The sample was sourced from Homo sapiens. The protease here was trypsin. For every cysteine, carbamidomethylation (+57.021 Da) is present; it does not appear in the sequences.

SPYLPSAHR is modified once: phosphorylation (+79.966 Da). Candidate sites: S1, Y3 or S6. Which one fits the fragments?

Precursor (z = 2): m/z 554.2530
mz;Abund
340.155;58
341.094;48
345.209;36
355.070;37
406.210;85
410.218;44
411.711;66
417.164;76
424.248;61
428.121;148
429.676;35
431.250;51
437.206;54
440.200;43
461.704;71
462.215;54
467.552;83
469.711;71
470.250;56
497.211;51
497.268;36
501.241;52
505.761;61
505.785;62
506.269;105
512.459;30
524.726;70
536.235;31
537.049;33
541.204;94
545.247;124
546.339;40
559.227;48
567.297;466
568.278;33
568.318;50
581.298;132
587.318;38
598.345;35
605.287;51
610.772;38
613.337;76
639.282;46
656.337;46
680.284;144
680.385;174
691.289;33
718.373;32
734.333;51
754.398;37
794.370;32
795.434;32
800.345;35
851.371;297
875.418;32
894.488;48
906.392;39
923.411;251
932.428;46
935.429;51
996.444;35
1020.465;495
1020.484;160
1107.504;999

The peptide is SPY[Phospho]LPSAHR, with the modification on Y3. y7++ at 462.215, y7+ at 923.411 and y8+ at 1020.465 will fit Y3 but will not fit S1. A fit to b3+ at 428.121, y5+ at 567.297 and y6+ at 680.385 is obtained with Y3 and not with S6.

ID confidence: confident, 99%
Peak assignments:
428.12  b3+
462.22  y7++
470.25  y4+
541.20  b4+
545.25  precursor-H2O++
567.30  y5+
680.39  y6+
906.39  y7-NH3+
923.41  y7+
1020.47  y8+
1107.50  precursor+